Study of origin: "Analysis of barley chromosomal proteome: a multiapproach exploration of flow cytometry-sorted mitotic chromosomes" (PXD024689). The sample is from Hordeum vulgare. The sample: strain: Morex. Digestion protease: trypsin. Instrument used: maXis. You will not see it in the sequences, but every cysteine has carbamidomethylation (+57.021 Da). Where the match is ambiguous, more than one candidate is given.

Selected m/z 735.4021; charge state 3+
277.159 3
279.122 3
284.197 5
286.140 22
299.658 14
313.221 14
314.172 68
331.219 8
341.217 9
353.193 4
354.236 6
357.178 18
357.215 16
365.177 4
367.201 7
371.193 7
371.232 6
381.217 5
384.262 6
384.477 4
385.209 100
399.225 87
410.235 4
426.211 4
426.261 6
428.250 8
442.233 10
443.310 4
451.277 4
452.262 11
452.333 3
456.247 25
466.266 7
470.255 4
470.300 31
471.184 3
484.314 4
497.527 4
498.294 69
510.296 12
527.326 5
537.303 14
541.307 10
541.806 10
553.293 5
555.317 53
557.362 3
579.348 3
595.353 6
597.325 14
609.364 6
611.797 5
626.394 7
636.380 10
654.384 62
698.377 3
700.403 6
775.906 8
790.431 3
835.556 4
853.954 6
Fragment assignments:
m/z 331.219: y(2)+
m/z 597.325: y(4)+
m/z 775.906: y(14)++
m/z 853.954: y(16)++
m/z 314.172: b(3)+
m/z 385.209: b(4)+
m/z 498.294: b(5)+
m/z 555.317: b(6)+
m/z 654.384: b(7)+
m/z 367.201: b(4)-H2O+
m/z 537.303: b(6)-H2O+
m/z 636.380: b(7)-H2O+
m/z 357.215: a(4)+
m/z 470.300: a(5)+
m/z 626.394: a(7)+
m/z 286.140: int VDA
m/z 341.217: int ALGV
m/z 357.178: int DALG
m/z 399.225: int VDAL
Top candidate: VVDALGVPIDGKGALSDHERR
Match probability: 90%
Elemental formula: C94H158N30O31; Mass error: +6.1 ppm; Intensity explained: 70%; Neutral mass: 2203.184 Da; Order not fixed by the main ion series: V1-D3, P8-D17, H18-E19